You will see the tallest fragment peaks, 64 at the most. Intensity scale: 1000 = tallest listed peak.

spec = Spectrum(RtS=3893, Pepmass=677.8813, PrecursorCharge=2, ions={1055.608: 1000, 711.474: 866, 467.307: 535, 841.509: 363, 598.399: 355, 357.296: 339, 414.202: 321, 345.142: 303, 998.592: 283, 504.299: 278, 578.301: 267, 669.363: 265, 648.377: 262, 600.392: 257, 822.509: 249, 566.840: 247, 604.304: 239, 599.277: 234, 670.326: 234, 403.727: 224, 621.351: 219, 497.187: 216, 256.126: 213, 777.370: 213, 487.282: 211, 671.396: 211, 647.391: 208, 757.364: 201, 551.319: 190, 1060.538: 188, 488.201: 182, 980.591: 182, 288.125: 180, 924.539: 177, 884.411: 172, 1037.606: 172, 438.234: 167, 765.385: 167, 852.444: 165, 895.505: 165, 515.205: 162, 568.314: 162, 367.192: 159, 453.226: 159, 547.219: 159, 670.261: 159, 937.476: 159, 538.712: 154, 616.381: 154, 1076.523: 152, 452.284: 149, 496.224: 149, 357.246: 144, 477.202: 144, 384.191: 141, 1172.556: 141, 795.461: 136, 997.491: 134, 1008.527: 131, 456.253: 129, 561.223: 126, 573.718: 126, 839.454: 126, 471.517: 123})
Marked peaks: {"y3": 357.246, "y5": 598.399, "y6": 711.474, "y9": 998.592, "y10": 1055.608, "b5": 414.202, "b8": 757.364, "y7-H2O": 822.509, "y8-NH3": 924.539, "y9-H2O": 980.591, "y10-H2O": 1037.606, "b9-H2O": 852.444, "prec-NH3++": 669.363, "int GGTE": 345.142, "int ILQP": 452.284}
Assignment: ADLGGTEILQPLK
How sure: 99%
Other contenders: none found
Modifications: none
Molecular formula: C60H103N15O20
Calculated monoisotopic mass: 1353.7504 Da
Matched intensity: 34%

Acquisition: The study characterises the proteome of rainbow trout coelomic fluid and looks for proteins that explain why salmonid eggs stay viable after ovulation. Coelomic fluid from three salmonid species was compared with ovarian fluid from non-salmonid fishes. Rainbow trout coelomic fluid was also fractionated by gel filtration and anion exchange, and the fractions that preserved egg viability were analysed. The peptides come from proteins digested with trypsin. The mass spectrometer was timsTOF Pro.